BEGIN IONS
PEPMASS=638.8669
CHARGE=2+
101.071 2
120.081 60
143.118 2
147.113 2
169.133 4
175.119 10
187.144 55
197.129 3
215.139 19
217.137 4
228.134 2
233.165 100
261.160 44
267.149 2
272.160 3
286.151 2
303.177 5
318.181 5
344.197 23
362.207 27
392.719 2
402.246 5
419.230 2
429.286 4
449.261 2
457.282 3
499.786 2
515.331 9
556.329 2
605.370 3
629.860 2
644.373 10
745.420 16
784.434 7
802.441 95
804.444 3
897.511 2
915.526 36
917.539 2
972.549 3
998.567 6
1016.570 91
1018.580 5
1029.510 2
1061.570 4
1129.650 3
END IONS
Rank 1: FITLGTELVQR
Probability correct: 99%
Also possible: n/a
Mods: none
Chemical formula: C58H97N15O17
Mass error: +0.4 ppm
Share of listed intensity explained: 93%
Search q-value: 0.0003
Protein: Potassium voltage-gated channel subfamily A member 6 (Kcna6, Q61923)
Residues: 308-318
Neutral mass: 1275.719 Da
Peptide ends: one end was not made by the enzyme
Residues whose order the peaks leave open: none
Matched peaks: y1 +R at 175.119, y2 +Q at 303.177, y3 +V at 402.246, y4 +L at 515.331, y5 +E at 644.373, y6 +T at 745.420, y7 +G at 802.441, y8 +L at 915.526, y9 +T at 1016.570, y10 +I at 1129.650, b2 +FI at 261.160, b3 +T at 362.207, y2-NH3 at 286.151, y7-H2O at 784.434, y7-H2O(2+) at 392.719, y8-H2O at 897.511, y8-H2O(2+) at 449.261, y9-H2O at 998.567, y9-H2O(2+) at 499.786, y10-H2O(2+) at 556.329, b3-H2O at 344.197, b4-H2O at 457.282, a2 at 233.165, precursor-H2O(2+) at 629.860, IT-CO internal at 187.144, IT-H2O internal at 197.129, IT internal at 215.139, VQ internal at 228.134, TLG internal at 272.160, Imm-Q at 101.071, Imm-F at 120.081

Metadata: Taxon: Mus musculus. Sample details: material: brain. The proteins had been digested by trypsin. MS instrument: Q Exactive.